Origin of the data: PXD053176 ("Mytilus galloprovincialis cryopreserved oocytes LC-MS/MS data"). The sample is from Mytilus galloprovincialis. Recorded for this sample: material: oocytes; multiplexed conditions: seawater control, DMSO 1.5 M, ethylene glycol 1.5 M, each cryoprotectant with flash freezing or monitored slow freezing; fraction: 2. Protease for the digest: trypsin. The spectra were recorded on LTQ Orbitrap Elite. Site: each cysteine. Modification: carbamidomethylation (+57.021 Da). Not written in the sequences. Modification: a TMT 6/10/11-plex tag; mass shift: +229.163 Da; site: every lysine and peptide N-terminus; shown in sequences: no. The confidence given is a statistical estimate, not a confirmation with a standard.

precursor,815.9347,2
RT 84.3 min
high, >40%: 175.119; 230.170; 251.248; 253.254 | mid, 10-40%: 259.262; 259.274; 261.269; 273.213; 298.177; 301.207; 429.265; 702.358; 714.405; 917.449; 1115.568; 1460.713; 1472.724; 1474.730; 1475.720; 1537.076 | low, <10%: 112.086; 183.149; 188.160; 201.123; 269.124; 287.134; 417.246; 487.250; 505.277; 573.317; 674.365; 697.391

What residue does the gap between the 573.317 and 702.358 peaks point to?
The gap equals 129.041 and corresponds to glutamate (E), which has a residue mass of 129.043.

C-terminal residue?
The residue is arginine (R).

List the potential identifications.
AQSGENTPISLER (almost certain)

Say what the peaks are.
  112.09 Imm-R-NH3
  175.12 y1
  230.17 intact tag
  273.21 a1
  287.13 y2-NH3
  298.18 int. PIS
  301.21 b1
  417.25 y3
  429.27 b2
  487.25 y4-NH3
  573.32 b4
  674.37 a5
  697.39 y6-NH3
  702.36 b5
  714.41 y6
  917.45 b7
  1115.57 y10

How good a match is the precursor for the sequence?
Error +1.4 ppm vs. calculated m/z 815.9335.

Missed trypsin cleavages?
Missed cleavages: none.

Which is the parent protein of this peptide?
Enhancer of mRNA-decapping protein 4 (MGAL_10B064160, A0A8B6DVG0), residues 695 to 707; the same sequence is also encoded elsewhere (other genes: 1).